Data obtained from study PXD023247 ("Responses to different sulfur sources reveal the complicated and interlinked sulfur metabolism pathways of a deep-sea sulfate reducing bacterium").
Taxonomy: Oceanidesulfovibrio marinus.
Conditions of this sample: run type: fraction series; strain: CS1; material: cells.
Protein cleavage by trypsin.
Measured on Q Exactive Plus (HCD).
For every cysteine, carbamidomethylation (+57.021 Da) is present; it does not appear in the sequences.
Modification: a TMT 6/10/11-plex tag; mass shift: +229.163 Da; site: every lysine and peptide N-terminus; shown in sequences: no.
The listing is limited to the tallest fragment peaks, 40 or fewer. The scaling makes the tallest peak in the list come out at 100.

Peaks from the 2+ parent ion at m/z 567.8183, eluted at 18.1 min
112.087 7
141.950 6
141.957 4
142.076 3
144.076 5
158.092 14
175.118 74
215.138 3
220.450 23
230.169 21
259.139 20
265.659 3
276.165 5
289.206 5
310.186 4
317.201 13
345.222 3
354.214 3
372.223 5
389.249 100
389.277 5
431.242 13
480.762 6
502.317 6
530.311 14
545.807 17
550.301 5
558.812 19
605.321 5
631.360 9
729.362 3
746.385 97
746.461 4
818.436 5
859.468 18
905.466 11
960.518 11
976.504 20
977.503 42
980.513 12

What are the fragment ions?
175.118,y1
276.165,y2
389.249,y3
605.321,y5
818.436,y7
317.201,b1
431.242,b2
530.311,b3
631.360,b4
746.385,b5
859.468,b6
960.518,b7
158.092,y1-NH3
259.139,y2-NH3
372.223,y3-NH3
729.362,b5-NH3
289.206,a1
502.317,a3
558.812,parent-H2O^2+
215.138,int LT
112.087,immonium R-NH3
230.169,intact tag

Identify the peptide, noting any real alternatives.
SNVTDLTR
P(correct): 99%

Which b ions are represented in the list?
b1, b2, b3, b4, b5, b6 and b7.

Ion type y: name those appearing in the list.
y1, y2, y3, y5 and y7.